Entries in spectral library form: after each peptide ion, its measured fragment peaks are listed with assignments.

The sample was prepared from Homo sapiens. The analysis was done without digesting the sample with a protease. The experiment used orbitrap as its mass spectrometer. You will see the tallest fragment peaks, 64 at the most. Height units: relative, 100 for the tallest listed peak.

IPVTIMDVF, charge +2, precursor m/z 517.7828
(120.0812,100%) imm. F
(121.1016,2%)
(123.0809,4%)
(131.1296,2%)
(132.1024,8%)
(136.0762,10%)
(139.0760,2%)
(149.0601,2%)
(166.0868,53%) y1
(169.0866,2%)
(169.1341,8%) internal-PV-CO
(183.1498,6%) a2
(184.0740,6%)
(187.1082,4%)
(187.1446,5%) internal-TI-CO
(197.1291,9%) internal-PV
(201.1238,2%) internal-VT
(207.1132,2%)
(211.1448,14%) b2
(215.1397,6%) internal-TI
(235.1088,2%)
(237.1246,2%)
(243.1349,2%)
(244.2141,11%)
(245.1315,2%) internal-IM
(247.0757,3%) internal-MD
(257.1976,3%)
(261.0914,3%)
(265.1563,3%) y2
(270.1941,3%)
(280.1666,13%) internal-PVT-H2O
(298.1771,15%) internal-PVT
(310.2136,5%) b3
(346.1444,2%) internal-MDV
(360.1595,3%) internal-IMD
(367.2354,2%)
(377.2696,2%)
(383.2662,5%) a4
(393.1043,3%)
(393.2508,17%) b4-H2O
(411.2614,19%) b4
(412.3225,2%)
(430.3331,2%)
(445.2188,2%)
(461.2077,5%) internal-TIMD
(478.3399,2%)
(496.3510,6%) a5
(506.3355,6%) b5-H2O
(507.2944,2%)
(524.3455,6%) b5
(542.3052,4%) internal-PVTIM
(563.2669,4%)
(576.2606,1%)
(577.2644,2%)
(581.2774,3%)
(608.2880,3%)
(639.3199,3%)
(655.3895,2%) b6
(657.3296,16%) internal-PVTIMD
(690.3511,3%)
(729.5043,2%)
(770.4142,14%) b7
(774.1560,3%)
(1017.3615,11%)
Confidence in the match: 0.99

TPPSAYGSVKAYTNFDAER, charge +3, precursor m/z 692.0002
(171.1128,14%) a2
(175.1189,1%) y1
(199.1077,6%) b2
(256.1291,1%) internal-PSA
(375.1982,3%) y3
(490.2253,1%) y4
(637.2930,2%) y5
(644.3033,1%)
(658.3173,1%) y18(3+)
(751.3369,3%) y6
(800.5071,2%)
(852.3825,6%) y7
(861.4461,2%)
(958.4976,1%)
(977.5304,1%)
(999.5114,2%)
(1015.4462,8%) y8
(1086.4834,11%) y9
(1126.6343,2%)
(1214.5779,9%) y10
(1313.6440,1%) y11
(1338.6907,1%)
(1383.7533,27%)
(1400.6716,1%) y12
(1457.6990,6%) y13
(1620.7571,8%) y14
(1691.7975,7%) y15
(1760.8171,2%) y16-H2O
(1778.8323,13%) y16
(1857.8707,9%) y17-H2O
(1875.8845,100%) y17
(1954.9244,4%) y18-H2O
(1972.9293,43%) y18
(2055.9746,2%)
Confidence in the match: 0.99

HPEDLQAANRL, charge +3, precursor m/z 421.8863
(120.0812,15%)
(129.1026,27%)
(130.0659,3%)
(130.0865,4%)
(132.1027,3%) y1
(136.0761,20%)
(143.0821,3%) internal-AA
(147.1135,3%)
(156.0774,3%)
(169.0870,5%)
(175.1195,6%)
(184.0738,100%)
(199.1085,4%) internal-PE-CO
(201.1249,2%)
(226.1561,4%)
(227.1033,5%) internal-PE
(235.1198,36%) b2
(237.0997,2%)
(245.1545,3%)
(254.1261,6%)
(257.1247,7%) internal-AAN
(271.1772,6%) y2-NH3
(272.1372,3%)
(288.2046,3%) y2
(289.1634,6%)
(309.1555,6%)
(327.6902,4%)
(342.1304,33%) internal-PED
(346.1519,27%) b3-H2O
(359.1585,3%)
(360.2002,14%)
(364.1623,5%) b3
(368.1947,2%)
(371.1690,4%)
(385.2206,6%) y3-NH3
(399.7934,2%)
(402.2475,22%) y3
(404.1788,5%)
(413.2252,3%) internal-AANR
(427.2225,4%)
(431.2376,30%)
(439.8444,14%)
(455.2166,3%) internal-PEDL
(456.2589,4%) y4-NH3
(461.1792,42%) b4-H2O
(472.2442,4%)
(473.2844,46%) y4
(479.1896,63%) b4
(524.2606,3%)
(541.2898,3%)
(542.2697,16%)
(544.3217,75%) y5
(546.2694,9%)
(564.2779,18%) a5
(574.2624,12%) b5-H2O
(591.2903,13%)
(592.2739,26%) b5
(609.3004,15%)
(655.3542,34%) y6-NH3
(672.3786,7%) y6
(692.3487,3%)
(702.3284,3%) b6-H2O
(711.3484,2%)
(720.3387,6%) b6
Confidence in the match: 0.99